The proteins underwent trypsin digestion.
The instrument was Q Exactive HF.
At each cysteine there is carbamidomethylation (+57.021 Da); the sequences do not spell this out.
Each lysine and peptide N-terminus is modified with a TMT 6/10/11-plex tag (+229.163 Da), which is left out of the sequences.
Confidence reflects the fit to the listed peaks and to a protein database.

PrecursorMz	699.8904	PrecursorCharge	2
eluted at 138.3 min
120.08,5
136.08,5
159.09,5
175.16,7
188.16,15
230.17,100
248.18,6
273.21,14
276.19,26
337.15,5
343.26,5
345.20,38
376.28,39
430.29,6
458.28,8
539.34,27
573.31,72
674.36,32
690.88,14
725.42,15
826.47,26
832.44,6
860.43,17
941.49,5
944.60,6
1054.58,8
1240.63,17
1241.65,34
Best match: DLDTWYK, firm
Modifications: only the fixed ones; Formula: C60[13C]8H101N11[15N]2O18; Calculated monoisotopic mass: 1397.7597 Da; Matched intensity: 75%; Bond coverage: 6 of 6; Observed mass: 1397.766 Da
Annotated peaks: imm. Y 136.08; imm. W 159.09; tag ion 230.17; b1 345.20; y1 376.28; a2 430.29; b2 458.28; y2 539.34; b3 573.31; b4 674.36; precursor-H2O++ 690.88; y3 725.42; y4 826.47; a5 832.44; b5 860.43; y5 941.49; y6 1054.58